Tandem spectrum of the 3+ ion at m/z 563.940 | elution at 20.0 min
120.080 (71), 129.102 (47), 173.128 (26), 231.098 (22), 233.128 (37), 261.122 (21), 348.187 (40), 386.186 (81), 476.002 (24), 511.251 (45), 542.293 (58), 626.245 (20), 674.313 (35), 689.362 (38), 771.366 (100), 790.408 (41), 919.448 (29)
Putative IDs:
- KQAVDFTEPYYSNK, high, 99%
Mods: none | Formula: C77H112N18O25
Labelled peaks: 348.19 y(3), 511.25 y(4), 674.31 y(5), 771.37 y(6), 386.19 y(6)^2+, 542.29 b(5), 689.36 b(6), 790.41 b(7), 919.45 b(8), 129.10 y(1)-H2O, 120.08 b(2)-H2O^2+, 231.10 int. TE, 233.13 int. PY-CO, 261.12 int. PY

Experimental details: Proteins were cut into peptides with trypsin. Acquisition instrument: Orbitrap Astral.